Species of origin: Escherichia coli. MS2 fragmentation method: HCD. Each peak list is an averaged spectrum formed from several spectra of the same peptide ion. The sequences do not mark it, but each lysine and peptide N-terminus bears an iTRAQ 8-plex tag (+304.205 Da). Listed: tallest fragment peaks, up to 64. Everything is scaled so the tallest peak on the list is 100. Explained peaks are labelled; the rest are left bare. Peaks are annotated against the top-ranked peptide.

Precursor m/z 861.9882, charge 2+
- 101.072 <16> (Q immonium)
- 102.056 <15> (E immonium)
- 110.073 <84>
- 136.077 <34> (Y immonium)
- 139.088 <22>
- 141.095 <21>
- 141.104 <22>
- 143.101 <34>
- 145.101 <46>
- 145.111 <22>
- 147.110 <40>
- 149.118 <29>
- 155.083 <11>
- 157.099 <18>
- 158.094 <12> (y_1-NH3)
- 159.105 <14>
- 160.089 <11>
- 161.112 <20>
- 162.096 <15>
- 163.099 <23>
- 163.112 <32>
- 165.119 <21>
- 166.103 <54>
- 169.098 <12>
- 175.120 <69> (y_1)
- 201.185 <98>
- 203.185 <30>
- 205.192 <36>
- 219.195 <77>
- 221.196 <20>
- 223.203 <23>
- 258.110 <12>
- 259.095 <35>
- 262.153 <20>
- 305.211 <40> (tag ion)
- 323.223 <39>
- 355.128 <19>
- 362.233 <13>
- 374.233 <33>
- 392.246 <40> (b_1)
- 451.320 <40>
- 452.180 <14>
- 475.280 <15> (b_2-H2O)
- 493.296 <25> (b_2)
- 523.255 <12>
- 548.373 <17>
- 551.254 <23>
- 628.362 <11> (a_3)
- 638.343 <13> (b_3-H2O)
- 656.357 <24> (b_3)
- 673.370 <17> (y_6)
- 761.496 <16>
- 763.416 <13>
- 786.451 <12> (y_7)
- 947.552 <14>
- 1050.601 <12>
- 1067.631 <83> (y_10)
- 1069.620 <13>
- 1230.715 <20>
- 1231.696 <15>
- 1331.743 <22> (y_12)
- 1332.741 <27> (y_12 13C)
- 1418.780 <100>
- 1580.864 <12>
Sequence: STYPALLGLEQAR - 0.99
Chemical formula: C70[13C]7H127N20[15N]O23
Share of listed intensity explained: 26%
Protein match: Farnesyl diphosphate synthase (ispA, P22939)
Protein positions: 248-260
Species: Escherichia coli
Stretches of unproven order: P4-L6, G8-A12